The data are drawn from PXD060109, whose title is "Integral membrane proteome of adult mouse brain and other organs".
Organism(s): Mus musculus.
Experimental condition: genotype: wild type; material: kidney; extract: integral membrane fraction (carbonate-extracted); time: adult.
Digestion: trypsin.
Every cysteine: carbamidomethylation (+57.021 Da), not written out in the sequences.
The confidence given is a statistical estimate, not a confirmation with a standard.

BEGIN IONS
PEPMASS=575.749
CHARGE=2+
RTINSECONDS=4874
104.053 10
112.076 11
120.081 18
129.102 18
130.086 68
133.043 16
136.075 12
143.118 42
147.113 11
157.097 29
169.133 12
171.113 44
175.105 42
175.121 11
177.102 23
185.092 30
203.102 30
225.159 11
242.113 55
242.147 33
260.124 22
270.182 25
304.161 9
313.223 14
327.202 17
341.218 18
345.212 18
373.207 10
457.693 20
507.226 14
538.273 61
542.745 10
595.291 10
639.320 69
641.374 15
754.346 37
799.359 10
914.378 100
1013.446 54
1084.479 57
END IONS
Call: GFM(ox)AMFSSEK [50%] / GFMAM(ox)FSSEK [10%]
Same sequence; the site is what is uncertain.
Annotated peaks for the first candidate: y1-NH3 = 130.09; a2 = 177.10; F immonium = 120.08; y1-H2O = 129.10; y1 = 147.11; y7 = 799.36; M immonium = 104.05
Apparently also in the isolation window: TTGLVGLAVCDTPHER, charge 3, m/z 575.96; its peaks: b2 = 203.10; b3 = 260.12; y2 = 304.16; b4 = 373.21; y4 = 538.27; y5 = 639.32; y6 = 754.35; y7 = 914.38; y8 = 1013.45; y9 = 1084.48